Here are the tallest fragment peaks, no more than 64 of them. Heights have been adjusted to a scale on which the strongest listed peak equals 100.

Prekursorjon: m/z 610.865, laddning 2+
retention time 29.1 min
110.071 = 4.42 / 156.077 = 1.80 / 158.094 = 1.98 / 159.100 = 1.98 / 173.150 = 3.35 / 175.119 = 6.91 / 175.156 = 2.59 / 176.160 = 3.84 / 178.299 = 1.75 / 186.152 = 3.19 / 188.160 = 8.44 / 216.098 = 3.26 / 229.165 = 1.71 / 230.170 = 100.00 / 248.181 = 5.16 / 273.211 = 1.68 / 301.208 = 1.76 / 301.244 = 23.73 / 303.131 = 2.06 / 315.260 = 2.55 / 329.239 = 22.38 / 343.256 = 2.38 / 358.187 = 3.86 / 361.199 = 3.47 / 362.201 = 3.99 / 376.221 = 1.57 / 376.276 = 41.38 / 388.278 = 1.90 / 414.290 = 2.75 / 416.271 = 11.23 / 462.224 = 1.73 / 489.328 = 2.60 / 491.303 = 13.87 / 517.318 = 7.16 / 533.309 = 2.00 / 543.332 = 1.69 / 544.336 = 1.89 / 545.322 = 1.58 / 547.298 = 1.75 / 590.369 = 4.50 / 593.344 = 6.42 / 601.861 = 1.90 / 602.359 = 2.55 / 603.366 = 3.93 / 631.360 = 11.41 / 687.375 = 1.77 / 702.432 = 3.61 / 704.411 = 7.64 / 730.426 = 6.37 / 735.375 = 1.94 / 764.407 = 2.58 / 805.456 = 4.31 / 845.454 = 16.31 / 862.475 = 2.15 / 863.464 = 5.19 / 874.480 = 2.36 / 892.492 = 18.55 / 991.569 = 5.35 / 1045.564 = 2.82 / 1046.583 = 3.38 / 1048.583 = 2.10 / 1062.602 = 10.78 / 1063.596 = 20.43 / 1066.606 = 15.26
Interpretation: (+229.16)-VSTNVDK(+229.16)
Match confidence: confident
Molecular formula: C47[13C]8H95N11[15N]2O17
Backbone bonds with an ion: 6 of 6
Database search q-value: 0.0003
Protein's organism: Mus musculus
Measured neutral mass: 1219.715 Da
Order not fixed by the main ion series: none
Annotated peaks: 376.276: y(1); 491.303: y(2); 590.369: y(3); 704.411: y(4); 805.456: y(5); 892.492: y(6); 329.239: b(1); 416.271: b(2); 517.318: b(3); 631.360: b(4); 730.426: b(5); 845.454: b(6); 874.480: y(6)-H2O; 301.244: a(1); 388.278: a(2); 489.328: a(3); 603.366: a(4); 702.432: a(5); 601.861: precursor-H2O^2; 602.359: precursor-NH3^2; 216.098: int. TN; 303.131: int. STN; 230.170: cleaved tag

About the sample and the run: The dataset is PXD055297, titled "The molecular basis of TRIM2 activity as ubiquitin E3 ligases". Species in the dataset: Homo sapiens and Mus musculus. Experimental condition: method: TMT isobaric labelling, high pH reversed-phase fractionation, nanoLC-MS/MS DDA; fraction: fraction 11. The protease used was trypsin. Fragmentation was done with HCD.